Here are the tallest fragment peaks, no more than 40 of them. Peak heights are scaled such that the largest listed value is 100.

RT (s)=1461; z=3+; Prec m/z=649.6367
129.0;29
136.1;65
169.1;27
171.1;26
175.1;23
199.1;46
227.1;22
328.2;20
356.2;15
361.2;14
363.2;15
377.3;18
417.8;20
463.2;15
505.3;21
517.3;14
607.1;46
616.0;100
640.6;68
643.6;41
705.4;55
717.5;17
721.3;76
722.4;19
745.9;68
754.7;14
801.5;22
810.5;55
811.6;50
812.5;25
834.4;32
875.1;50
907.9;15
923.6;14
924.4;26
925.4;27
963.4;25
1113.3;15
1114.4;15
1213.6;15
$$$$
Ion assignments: 175.1: y1 +R, 377.3: y3 +TT, 505.3: y4 +K, 721.3: y6 +SE, 361.2: y6 2+, 834.4: y7 +I, 417.8: y7 2+, 963.4: y8 +E, 1213.6: y10 +SY, 607.1: y10 2+, 717.5: y12 2+ +GY, 745.9: y13 2+ +G, 810.5: y14 2+ +E, 875.1: y15 2+ +E, 923.6: y16 2+ +P, 616.0: y16 3+, 199.1: b2 +TP, 328.2: b3 +E, 1113.3: b10, 801.5: y14-H2O 2+, 171.1: a2, 643.6: precursor-H2O 3+, 136.1: Imm-Y, 722.4: y6 isotope
Putative peptide: TPEEGGYSYEISEKTTR, probability 99%
Modifications: none
Monoisotopic mass: 1945.8905 Da
Backbone bonds with an ion: 12 of 16
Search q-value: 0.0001
Source protein: Microtubule-associated protein 1B (Map1b, P14873)
Position in protein: 1945-1961

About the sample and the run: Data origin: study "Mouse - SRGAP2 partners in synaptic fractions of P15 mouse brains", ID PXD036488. The sample under study is from Mus musculus. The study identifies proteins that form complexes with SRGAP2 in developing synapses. Protease: trypsin. The fragmentation method was HCD, and the measurements were made on Orbitrap Fusion. The fragment scans are low resolution (about ±0.5 m/z).